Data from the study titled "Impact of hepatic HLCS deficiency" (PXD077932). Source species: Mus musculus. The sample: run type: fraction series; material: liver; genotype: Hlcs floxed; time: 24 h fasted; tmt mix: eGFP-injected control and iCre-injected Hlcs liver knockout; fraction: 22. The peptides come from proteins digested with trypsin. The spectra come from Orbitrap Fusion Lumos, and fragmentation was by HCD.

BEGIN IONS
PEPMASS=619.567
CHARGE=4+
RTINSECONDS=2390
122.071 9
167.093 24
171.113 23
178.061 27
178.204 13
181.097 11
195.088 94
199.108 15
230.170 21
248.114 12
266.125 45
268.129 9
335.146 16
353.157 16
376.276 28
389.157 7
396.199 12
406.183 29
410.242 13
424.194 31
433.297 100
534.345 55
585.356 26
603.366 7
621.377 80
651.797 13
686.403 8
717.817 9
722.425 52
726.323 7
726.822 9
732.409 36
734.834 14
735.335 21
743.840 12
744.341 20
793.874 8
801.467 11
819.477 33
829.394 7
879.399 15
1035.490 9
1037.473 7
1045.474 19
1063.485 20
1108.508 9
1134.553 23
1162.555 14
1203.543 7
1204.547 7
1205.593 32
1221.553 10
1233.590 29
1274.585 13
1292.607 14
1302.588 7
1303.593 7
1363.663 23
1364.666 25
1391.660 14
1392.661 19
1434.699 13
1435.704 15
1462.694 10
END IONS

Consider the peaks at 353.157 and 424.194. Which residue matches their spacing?
Subtraction gives 71.037, which matches the residue mass of alanine (A) (71.037).

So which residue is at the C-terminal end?
K (lysine).

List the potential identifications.
GHASAPYFGREEPSVAPTSTGK(+229.16)
Est. probability: 99%

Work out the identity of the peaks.
  167.093 a2
  171.113 internal VA
  181.097 internal PT-H2O
  195.088 b2
  199.108 internal PT
  230.170 intact tag
  248.114 b3-H2O
  266.125 b3
  335.146 b4-H2O
  353.157 b4
  376.276 y1
  396.199 a5
  406.183 b5-H2O
  410.242 y6++
  424.194 b5
  433.297 y2
  534.345 y3
  603.366 y4-H2O
  621.377 y4
  651.797 b12++
  722.425 y5
  734.834 b14-H2O++
  735.335 b14-H2O++ M+1
  743.840 b14++
  744.341 b14++ M+1
  801.467 y6-H2O
  819.477 y6
  1274.585 a12
  1302.588 b12
  1303.593 b12 M+1

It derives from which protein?
NADH dehydrogenase [ubiquinone] 1 alpha subcomplex assembly factor 2 (Ndufaf2, Q59J78), residues 130 to 151.

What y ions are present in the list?
y1, y2, y3, y4, y5 and y6.

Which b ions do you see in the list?
b2, b3, b4, b5, b12 and b14.